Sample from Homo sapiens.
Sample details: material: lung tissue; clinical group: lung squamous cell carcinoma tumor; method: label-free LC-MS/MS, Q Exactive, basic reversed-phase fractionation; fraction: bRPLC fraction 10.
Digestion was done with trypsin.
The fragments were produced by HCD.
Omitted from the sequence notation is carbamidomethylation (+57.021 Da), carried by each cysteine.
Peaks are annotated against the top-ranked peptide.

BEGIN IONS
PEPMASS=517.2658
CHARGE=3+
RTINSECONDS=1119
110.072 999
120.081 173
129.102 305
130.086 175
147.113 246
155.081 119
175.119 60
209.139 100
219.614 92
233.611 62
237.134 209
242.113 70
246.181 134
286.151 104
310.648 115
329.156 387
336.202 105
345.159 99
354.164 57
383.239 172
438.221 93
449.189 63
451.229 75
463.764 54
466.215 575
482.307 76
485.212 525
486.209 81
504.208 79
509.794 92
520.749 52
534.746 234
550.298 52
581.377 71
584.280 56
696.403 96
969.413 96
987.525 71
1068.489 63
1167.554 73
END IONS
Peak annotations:
y1 +K 147.113
y2 +V 246.181
y3 +H 383.239
y4 +V 482.307
y5 +V 581.377
y6 +D 696.403
y9 +GSF 987.525
b2 +(carb)-ER 329.156
b3 +H 466.215
b3^2 233.611
b5^2 +PG 310.648
b6^2 +S 354.164
b8 +FD 969.413
b8^2 485.212
b9 +V 1068.489
b9^2 534.746
b10 +V 1167.554
b10^2 584.280
y1-18 129.102
y1-17 130.086
b3-17 449.189
b6-18^2 345.159
a3 438.221
int PG 155.081
int VH-28 209.139
int VH 237.134
int PGS 242.113
int VVH 336.202
int DVVH 451.229
int PGSFD 504.208
imm. H 110.072
imm. F 120.081
ID: (carb)-ERHPGSFDVVHVK - 0.99
Mods: carbamylation on the N-terminus
Theoretical neutral mass: 1548.7797 Da
Precursor mass error: -2.7 ppm
Bonds covered: 11 of 12
Precursor neutral mass: 1548.776 Da
Stretches of unproven order: E1-R2